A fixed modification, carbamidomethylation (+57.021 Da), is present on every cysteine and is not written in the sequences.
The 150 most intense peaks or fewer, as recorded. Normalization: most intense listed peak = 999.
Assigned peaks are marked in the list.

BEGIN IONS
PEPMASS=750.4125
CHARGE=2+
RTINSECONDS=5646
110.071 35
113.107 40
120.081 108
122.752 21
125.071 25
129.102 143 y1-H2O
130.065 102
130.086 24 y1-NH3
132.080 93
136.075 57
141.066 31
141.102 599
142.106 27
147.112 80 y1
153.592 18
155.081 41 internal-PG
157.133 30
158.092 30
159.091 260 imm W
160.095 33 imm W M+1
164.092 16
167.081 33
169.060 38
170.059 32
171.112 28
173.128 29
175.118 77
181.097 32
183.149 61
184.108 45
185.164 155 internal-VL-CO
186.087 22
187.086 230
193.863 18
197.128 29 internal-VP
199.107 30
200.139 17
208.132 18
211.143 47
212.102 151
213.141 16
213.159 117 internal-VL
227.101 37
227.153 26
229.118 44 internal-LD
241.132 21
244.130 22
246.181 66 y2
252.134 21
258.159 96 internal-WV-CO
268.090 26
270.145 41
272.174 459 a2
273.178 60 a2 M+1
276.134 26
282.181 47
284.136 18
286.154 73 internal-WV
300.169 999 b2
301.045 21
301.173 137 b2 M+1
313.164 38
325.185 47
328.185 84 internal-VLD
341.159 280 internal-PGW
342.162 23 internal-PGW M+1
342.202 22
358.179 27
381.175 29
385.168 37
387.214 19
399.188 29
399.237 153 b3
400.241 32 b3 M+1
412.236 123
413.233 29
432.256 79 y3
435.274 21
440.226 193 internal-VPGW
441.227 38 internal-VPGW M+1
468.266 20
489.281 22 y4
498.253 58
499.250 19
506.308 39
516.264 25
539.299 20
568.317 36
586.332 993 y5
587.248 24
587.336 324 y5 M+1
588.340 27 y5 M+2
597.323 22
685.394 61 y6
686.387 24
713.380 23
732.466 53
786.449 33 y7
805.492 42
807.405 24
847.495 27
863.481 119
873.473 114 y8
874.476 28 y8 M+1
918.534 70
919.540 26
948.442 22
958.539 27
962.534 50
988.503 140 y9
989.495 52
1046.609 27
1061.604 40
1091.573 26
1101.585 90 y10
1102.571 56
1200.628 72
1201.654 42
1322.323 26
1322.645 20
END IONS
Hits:
#1 LWVLDSTVPGWVK	near certain, 99%
Modified residues: none; Elemental formula: C73H110N16O18; Mass error: -5.3 ppm; Backbone bonds with an ion: 11 of 12; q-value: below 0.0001; From protein: Glucose-6-phosphate isomerase (NITMOv2_0275, A0A0K2G769); Protein positions: 111-123; Species: Nitrospira moscoviensis; Observed mass: 1498.810 Da; Residues whose order the peaks leave open: L1-W2

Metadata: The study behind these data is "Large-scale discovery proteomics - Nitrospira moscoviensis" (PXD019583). Organism(s): Nitrospira moscoviensis. The sample: run type: fraction series; strain: M-1; genome: NZ_CP011801.1; material: cells; medium: NOB mineral salts medium with nitrite; setting: membrane bioreactor, steady state; extract: soluble protein fraction, high pH reversed-phase fractionated; fraction: high pH fraction 8. Peptides were generated by digestion with trypsin. Tandem mass spectra were obtained on Q Exactive.